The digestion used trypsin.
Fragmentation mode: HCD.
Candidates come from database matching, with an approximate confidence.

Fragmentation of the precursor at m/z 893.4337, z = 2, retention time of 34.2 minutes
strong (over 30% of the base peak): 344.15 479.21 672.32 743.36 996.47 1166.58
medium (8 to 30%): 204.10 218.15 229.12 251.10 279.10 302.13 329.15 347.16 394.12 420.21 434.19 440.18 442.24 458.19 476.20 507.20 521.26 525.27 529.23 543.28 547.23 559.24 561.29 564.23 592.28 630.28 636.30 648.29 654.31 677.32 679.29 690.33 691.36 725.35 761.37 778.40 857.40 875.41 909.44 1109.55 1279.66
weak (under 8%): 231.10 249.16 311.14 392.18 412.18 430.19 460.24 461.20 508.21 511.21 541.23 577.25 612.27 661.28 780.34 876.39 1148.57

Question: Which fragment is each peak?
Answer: y2 at 218.15, y4 at 420.21, y5 at 521.26, y7 at 691.36, y8 at 778.40, y9 at 909.44, y10 at 996.47, y11 at 1109.55, y12 at 1166.58, y13 at 1279.66, b2 at 229.12, b3 at 344.15, b4 at 507.20, b6 at 677.32, y8-17 at 761.37, y12-18 at 1148.57, a4 at 479.21, int DY-28 at 251.10, int DY at 279.10, int DYI at 392.18, int DDY at 394.12

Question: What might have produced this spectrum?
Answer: IDDYIGISMSGITSDAK
Confidence in the match: very strong, 99%

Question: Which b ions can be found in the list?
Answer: b2, b3, b4 and b6.

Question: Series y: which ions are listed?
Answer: y2, y4, y5, y7, y8, y9, y10, y11, y12 and y13.

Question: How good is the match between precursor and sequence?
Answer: The theoretical value, m/z 893.4324, yields a relative error of +1.5 ppm.